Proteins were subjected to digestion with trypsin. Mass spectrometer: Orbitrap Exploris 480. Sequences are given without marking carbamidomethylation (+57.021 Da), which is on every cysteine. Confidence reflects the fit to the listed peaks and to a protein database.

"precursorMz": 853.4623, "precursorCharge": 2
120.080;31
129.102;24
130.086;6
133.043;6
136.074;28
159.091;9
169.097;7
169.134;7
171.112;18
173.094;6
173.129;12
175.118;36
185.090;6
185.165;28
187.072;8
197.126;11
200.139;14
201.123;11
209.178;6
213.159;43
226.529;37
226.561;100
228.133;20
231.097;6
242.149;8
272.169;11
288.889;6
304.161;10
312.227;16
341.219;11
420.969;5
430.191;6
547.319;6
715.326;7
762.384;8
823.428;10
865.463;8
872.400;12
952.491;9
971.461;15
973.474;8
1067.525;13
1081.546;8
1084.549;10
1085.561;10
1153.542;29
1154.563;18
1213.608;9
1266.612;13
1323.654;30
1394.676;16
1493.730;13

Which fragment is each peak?
mz,ion
175.118,y1 +R
547.319,y5
823.428,y7 +EF
1153.542,y10 +SNE
1266.612,y11 +L
1323.654,y12 +G
1394.676,y13 +A
1493.730,y14 +V
213.159,b2 +VI
312.227,b3 +V
865.463,b9-H2O
1213.608,b12-NH3
185.165,a2
228.133,int(VAG)
242.149,int(AGL)
341.219,int(IVAG)
120.080,immonium F

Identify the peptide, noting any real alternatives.
- VIVAGLSNEEFASTLR: high, 99%

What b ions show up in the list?
b2 and b3.

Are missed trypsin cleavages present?
None present.